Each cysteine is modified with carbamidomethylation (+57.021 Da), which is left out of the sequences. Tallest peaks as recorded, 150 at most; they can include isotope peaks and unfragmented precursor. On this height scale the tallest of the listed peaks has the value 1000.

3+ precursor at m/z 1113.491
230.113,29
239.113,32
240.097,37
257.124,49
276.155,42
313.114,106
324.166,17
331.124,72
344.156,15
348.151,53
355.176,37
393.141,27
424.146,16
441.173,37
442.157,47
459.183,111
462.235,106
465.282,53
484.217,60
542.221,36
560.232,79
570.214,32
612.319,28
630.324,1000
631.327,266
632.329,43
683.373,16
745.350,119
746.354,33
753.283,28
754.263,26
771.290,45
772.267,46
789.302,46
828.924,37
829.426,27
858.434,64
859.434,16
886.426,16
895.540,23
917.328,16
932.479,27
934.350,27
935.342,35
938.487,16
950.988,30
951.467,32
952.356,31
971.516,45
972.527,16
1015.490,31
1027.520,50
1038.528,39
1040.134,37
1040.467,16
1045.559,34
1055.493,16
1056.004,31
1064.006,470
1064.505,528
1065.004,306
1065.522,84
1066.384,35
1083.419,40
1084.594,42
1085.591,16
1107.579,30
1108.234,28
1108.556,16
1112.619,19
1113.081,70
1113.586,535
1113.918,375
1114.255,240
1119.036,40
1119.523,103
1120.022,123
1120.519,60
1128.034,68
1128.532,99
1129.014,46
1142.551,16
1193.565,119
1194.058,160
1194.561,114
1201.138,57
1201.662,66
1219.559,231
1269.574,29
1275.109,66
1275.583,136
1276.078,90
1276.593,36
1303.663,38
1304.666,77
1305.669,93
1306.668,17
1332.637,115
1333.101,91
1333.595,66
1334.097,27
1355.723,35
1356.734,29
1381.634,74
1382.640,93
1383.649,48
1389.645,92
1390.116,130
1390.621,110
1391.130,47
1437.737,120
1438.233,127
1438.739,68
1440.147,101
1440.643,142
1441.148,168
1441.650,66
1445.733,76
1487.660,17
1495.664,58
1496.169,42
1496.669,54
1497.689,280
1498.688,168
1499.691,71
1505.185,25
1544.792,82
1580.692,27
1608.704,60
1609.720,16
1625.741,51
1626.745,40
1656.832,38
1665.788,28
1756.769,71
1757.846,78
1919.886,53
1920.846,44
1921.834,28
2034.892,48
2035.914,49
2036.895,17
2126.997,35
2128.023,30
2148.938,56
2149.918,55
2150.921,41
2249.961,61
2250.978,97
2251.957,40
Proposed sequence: DSQQTNDYMQPEEDWDRDLLLDPAWEK with an M+1 precursor
Reliability: 0.85
Lower-ranked matches: nothing close
PTMs: none
Chemical formula: C144H209N37O53S
Calculated monoisotopic mass: 3336.4517 Da
Cleavages seen: 18 of 26
Residues the ladder does not order: D1-Q3, N6-D7, W15-D16, R17-D18, P23-A24, E26-K27
Peak assignments:
* 230.113 = int QT
* 257.124 = int QQ
* 276.155 = y2
* 313.114 = b3-H2O
* 331.124 = b3
* 344.156 = int SQQ
* 355.176 = int PAW
* 393.141 = int NDY
* 441.173 = b4-H2O
* 442.157 = b4-NH3
* 459.183 = b4
* 462.235 = y3
* 484.217 = int PAWE
* 542.221 = b5-H2O
* 560.232 = b5
* 612.319 = y5-H2O
* 630.324 = y5
* 631.327 = y5 isotope
* 632.329 = y5 2nd isotope
* 745.350 = y6
* 746.354 = y6 isotope
* 771.290 = b7-H2O
* 772.267 = b7-NH3
* 789.302 = b7
* 828.924 = y13++
* 829.426 = y13++ isotope
* 858.434 = y7
* 859.434 = y7 isotope
* 886.426 = y14++
* 934.350 = b8-H2O
* 935.342 = b8-NH3
* 952.356 = b8
* 971.516 = y8
* 972.527 = y8 isotope
* 1015.490 = y16++
* 1055.493 = y17-NH3++
* 1056.004 = y17-NH3++ isotope
* 1064.006 = y17++
* 1064.505 = y17++ isotope
* 1065.004 = y17++ 2nd isotope
* 1066.384 = b9-NH3
* 1083.419 = b9
* 1084.594 = y9
* 1085.591 = y9 isotope
* 1119.036 = y18-H2O++
* 1119.523 = y18-NH3++
* 1120.022 = y18-NH3++ isotope
* 1120.519 = y18-NH3++ 2nd isotope
* 1128.034 = y18++
* 1128.532 = y18++ isotope
* 1193.565 = y19++
* 1194.058 = y19++ isotope
* 1194.561 = y19++ 2nd isotope
* 1355.723 = y11
* 1356.734 = y11 isotope
* 1440.147 = y23++
* 1440.643 = y23++ isotope
* 1441.148 = y23++ 2nd isotope
* 1441.650 = y23++ 3rd isotope
* 1495.664 = y24-NH3++
* 1496.169 = y24-NH3++ isotope
* 1496.669 = y24-NH3++ 2nd isotope
* 1656.832 = y13
* 2126.997 = y17

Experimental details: Species: Homo sapiens. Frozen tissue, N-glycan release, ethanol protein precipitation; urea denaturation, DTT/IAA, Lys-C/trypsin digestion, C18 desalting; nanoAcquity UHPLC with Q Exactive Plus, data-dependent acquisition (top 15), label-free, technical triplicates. Sample details: material: lung tissue; clinical group: lung adenocarcinoma tumor; method: nanoLC-MS/MS, Q Exactive Plus, data-dependent, label-free. Method used for fragmentation: HCD.